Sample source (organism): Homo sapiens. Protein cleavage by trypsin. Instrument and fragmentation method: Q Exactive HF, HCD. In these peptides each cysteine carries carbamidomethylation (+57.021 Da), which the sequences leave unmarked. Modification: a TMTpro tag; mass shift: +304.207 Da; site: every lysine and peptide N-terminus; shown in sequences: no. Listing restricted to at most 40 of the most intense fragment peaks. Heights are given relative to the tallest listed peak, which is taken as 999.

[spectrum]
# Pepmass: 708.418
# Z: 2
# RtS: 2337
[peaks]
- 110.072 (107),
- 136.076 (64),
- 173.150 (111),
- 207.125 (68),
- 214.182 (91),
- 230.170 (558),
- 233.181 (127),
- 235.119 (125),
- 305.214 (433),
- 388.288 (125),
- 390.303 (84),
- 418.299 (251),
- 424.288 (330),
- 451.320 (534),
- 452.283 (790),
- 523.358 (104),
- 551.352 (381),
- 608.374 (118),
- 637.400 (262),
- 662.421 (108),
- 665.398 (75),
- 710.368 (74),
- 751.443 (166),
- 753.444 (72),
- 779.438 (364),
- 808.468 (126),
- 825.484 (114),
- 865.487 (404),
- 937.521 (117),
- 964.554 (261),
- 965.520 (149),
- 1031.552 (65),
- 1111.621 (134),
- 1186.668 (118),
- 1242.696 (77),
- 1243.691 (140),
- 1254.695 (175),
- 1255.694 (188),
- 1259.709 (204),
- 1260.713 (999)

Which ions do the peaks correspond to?
y1 451.320; y2 637.400; y3 751.443; y4 808.468; y5 865.487; y6 964.554; b1 452.283; b2 551.352; b3 608.374; b4 665.398; b5 779.438; b6 965.520; a1 424.288; a2 523.358; a6 937.521; intact tag 305.214

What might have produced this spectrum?
1. FVGGNWK: 0.99

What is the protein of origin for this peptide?
Triosephosphate isomerase (TPI1, P60174), residues 8 to 14.